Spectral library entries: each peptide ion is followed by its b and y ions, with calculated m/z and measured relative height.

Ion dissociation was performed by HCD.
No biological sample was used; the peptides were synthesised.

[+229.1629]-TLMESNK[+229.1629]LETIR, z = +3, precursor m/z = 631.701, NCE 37
175.119	270	y1
288.203	30	y2
331.218	90	b1
389.251	90	y3
444.302	70	b2
494.821	10	y6++
518.293	30	y4
551.843	20	y7++
595.359	110	y8++
631.377	999	y5
631.863	480	b7++
659.880	40	y9++
688.405	90	b8++
704.385	70	b4
725.400	60	y10++
752.926	160	b9++
781.942	120	y11++
791.417	30	b5
803.450	140	b10++
859.992	130	b11++
905.460	20	b6
1102.678	10	y7
1189.710	20	y8
1318.753	10	y9
1449.793	10	y10

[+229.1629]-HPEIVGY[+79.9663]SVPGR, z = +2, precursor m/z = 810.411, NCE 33
175.119	80	y1
232.140	20	y2
329.193	340	y3
367.229	999	b1
428.262	20	y4
515.294	20	y5
553.268	10	b7++
593.324	80	b3
596.784	10	b8++
627.300	20	y11++
706.409	60	b4
758.323	10	y6
805.477	60	b5
815.345	80	y7
862.498	10	b6
914.413	60	y8
1027.497	50	y9
1105.528	10	b7
1192.560	30	b8
1253.593	589	y11
1291.629	70	b9
1445.703	20	b11

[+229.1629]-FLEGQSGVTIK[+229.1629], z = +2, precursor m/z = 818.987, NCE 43
376.276	749	y1
377.239	999	b1
489.360	210	y2
490.323	350	b2
590.407	230	y3
619.365	280	b3
676.387	120	b4
689.476	30	y4
746.497	70	y5
804.445	130	b5
833.529	80	y6
891.477	80	b6
948.499	140	b7
1018.609	50	y8
1047.567	60	b8
1147.652	30	y9
1148.615	50	b9
1260.736	20	y10

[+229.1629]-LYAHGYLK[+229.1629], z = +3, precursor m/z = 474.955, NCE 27
343.254	50	b1
357.710	729	b4++
376.276	669	y1
386.221	999	b5++
423.755	130	y5++
467.753	390	b6++
489.360	839	y2
506.318	100	b2
524.295	140	b7++
577.355	999	b3
652.423	380	y3
709.445	929	y4
714.414	60	b4
771.435	50	b5

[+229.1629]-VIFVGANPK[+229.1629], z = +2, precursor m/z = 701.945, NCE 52
329.239	999	b1
376.276	170	y1
442.323	460	b2
473.328	340	y2
587.371	20	y3
589.391	170	b3
688.460	30	b4
715.430	20	y5
745.481	50	b5

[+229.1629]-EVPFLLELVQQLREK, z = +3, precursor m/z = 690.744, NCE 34
147.113	20	y1
276.155	20	y2
359.213	120	b1
401.233	30	y6++
432.257	80	y3
450.767	60	y7++
458.281	380	b2
507.309	80	y8++
545.341	110	y4
555.334	40	b3
571.830	30	y9++
628.372	40	y10++
673.399	220	y5
684.914	10	y11++
702.402	779	b4
801.458	549	y6
806.975	10	y13++
815.486	999	b5
898.038	40	b13++
900.526	450	y7
928.570	160	b6
962.559	30	b14++
1013.610	340	y8
1057.613	370	b7
1142.653	320	y9
1170.697	120	b8
1255.737	140	y10
1269.766	10	b9
1368.821	20	y11
1515.889	10	y12

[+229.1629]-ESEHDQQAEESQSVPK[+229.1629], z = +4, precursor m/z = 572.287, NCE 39
237.168	220	y2++
376.276	120	y1
414.190	20	b5++
473.328	999	y2
478.220	60	b6++
542.249	210	b7++
572.397	20	y3
577.767	190	b8++
642.289	250	b9++
659.429	30	y4
706.810	220	b10++
712.346	20	b4
750.326	60	b11++
814.355	20	b12++
827.373	50	b5
857.871	20	b13++
955.432	30	b6
1083.490	20	b7
1154.528	10	b8
1412.613	10	b10

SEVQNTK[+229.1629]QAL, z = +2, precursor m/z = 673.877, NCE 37
132.102	90	y1
203.139	30	y2
217.082	999	b2
316.150	180	b3
331.198	30	y3
444.209	30	b4
688.456	260	y4
789.503	210	y5
903.546	440	y6
1016.557	50	b7
1031.605	180	y7
1130.673	30	y8

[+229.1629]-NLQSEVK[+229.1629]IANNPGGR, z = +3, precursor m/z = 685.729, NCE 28
175.119	500	y1
344.213	749	b1
386.215	666	y4
457.297	416	b2
500.258	166	y5
578.343	250	y9++
585.356	416	b3
614.300	250	y6
627.878	500	y10++
629.382	999	b7++
672.388	250	b4
692.399	83	y11++
721.443	250	b9++
735.915	333	y12++
778.464	416	b10++
798.422	416	y8
799.944	250	y13++
801.430	500	b5
835.486	666	b11++
856.486	333	y14++
900.499	250	b6
941.033	583	b14++
1155.680	83	y9
1470.823	83	y12

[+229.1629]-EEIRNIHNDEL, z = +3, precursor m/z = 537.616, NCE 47
132.102	170	y1
359.213	220	b1
379.224	549	b4++
436.245	999	b5++
488.255	440	b2
492.787	340	b6++
561.317	160	b7++
601.339	110	b3
675.852	50	b9++
871.484	40	b5
984.568	30	b6

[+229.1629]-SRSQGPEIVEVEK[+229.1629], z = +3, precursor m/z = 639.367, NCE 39
237.155	60	b2++
280.671	30	b3++
317.202	40	b1
344.701	50	b4++
373.211	90	b5++
376.276	430	y1
421.738	120	b6++
486.259	999	b7++
505.318	350	y2
542.801	180	b8++
560.335	100	b3
592.335	90	b9++
604.387	240	y3
656.857	110	b10++
688.394	40	b4
706.391	20	b11++
733.429	230	y4
745.415	70	b5
832.498	130	y5
842.468	40	b6
945.582	20	y6
971.511	390	b7
1084.595	70	b8
1171.677	10	y8
1183.663	20	b9
1312.706	50	b10

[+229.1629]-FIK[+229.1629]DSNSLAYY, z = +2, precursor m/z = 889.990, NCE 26
345.145	30	y2
377.239	20	b1
490.323	20	b2
582.345	40	b6++
625.861	130	b7++
682.403	390	b8++
717.922	999	b9++
799.453	729	b10++
847.581	10	b3
962.608	40	b4
1163.682	10	b6
1250.714	10	b7
1289.657	20	y9
1363.799	30	b8
1402.742	20	y10
1434.836	40	b9

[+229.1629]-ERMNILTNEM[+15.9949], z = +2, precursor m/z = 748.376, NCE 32
166.053	240	y1
295.096	70	y2
359.213	60	b1
409.139	70	y3
437.244	180	b5++
493.786	470	b6++
510.186	40	y4
515.314	70	b2
544.310	360	b7++
601.332	769	b8++
646.354	40	b3
665.853	999	b9++
760.397	130	b4
873.481	280	b5
986.565	490	b6
1087.613	270	b7
1201.656	280	b8
1330.699	140	b9

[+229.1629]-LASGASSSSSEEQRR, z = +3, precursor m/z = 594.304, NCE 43
166.114	30	y2++
175.119	919	y1
230.143	390	y3++
294.664	240	y4++
331.220	30	y2
343.254	480	b1
359.186	40	y5++
402.702	70	y6++
414.291	310	b2
446.218	100	y7++
459.279	120	y3
489.734	100	y8++
501.323	260	b3
533.250	70	y9++
558.345	999	b4
576.766	60	y10++
612.284	40	y11++
629.382	779	b5
640.795	100	y12++
684.311	200	y13++
716.414	310	b6
719.829	310	y14++
803.897	170	b14++
804.396	180	y6
891.428	40	y7
977.510	20	b9
1064.542	30	b10
1152.524	20	y10
1193.585	30	b11
1322.627	10	b12
1367.615	10	y13